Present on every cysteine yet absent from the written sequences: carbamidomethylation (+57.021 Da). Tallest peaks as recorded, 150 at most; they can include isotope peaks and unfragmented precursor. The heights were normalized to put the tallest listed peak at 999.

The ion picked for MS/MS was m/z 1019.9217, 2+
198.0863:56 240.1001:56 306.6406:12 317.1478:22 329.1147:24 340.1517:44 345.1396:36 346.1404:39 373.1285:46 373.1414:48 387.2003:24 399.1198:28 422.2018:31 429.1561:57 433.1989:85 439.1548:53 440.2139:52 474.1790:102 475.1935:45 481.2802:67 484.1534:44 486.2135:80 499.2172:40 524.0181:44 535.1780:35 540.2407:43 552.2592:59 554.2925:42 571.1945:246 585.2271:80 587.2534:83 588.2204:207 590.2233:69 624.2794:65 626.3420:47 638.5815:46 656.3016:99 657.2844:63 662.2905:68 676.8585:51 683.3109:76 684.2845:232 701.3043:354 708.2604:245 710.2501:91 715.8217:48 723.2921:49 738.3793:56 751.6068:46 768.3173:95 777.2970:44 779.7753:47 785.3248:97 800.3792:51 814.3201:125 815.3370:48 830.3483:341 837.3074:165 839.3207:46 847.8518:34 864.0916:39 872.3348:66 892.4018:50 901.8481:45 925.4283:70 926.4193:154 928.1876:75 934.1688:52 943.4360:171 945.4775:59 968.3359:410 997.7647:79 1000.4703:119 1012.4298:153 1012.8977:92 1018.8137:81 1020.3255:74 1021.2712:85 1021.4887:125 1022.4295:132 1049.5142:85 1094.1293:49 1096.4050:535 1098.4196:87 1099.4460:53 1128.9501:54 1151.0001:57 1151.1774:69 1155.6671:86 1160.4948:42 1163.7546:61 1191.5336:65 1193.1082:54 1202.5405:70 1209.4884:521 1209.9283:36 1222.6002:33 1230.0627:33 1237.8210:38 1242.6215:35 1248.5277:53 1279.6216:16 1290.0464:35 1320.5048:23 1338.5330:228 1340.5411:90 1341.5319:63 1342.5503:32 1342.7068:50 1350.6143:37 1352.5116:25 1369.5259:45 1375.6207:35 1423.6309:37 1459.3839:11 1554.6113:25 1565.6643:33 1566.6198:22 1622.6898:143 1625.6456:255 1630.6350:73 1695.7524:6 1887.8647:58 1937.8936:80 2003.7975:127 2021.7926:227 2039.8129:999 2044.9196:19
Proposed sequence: NTEENLELQMEDCEER
ID confidence: high, 99%
Other possibilities: -
PTMs: only the fixed ones | Theoretical neutral mass: 2037.8255 Da | Error: +1.6 ppm | Share of listed intensity explained: 38% | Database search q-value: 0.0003 | Protein match: Coiled-coil domain-containing protein 183 (Ccdc183, A2AJB1) | Position in protein: 327-342 | Species: Mus musculus | Residues whose order the peaks leave open: N1-E3, D12-C13, E14-R16
Peak labels:
m/z 433.1989: y3
m/z 708.2604: y5
m/z 837.3074: y6
m/z 968.3359: y7
m/z 1096.4050: y8
m/z 1209.4884: y9
m/z 1338.5330: y10
m/z 1565.6643: y12
m/z 847.8518: y13++
m/z 345.1396: b3
m/z 474.1790: b4
m/z 588.2204: b5
m/z 701.3043: b6
m/z 830.3483: b7
m/z 943.4360: b8
m/z 1202.5405: b10
m/z 1320.5048: y10-H2O
m/z 198.0863: b2-H2O
m/z 571.1945: b5-NH3
m/z 683.3109: b6-H2O
m/z 684.2845: b6-NH3
m/z 925.4283: b8-H2O
m/z 926.4193: b8-NH3
m/z 317.1478: a3

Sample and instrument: The sample derives from Mus musculus. Recorded for this sample: material: sperm from caudal epididymis; time: 8 weeks old; multiplexed genotypes: Tmem232 knockout and wild type. Proteolytic enzyme: trypsin. The instrument in this experiment was timsTOF Pro. The software merged each recognised isotope cluster into one peak at charge 1.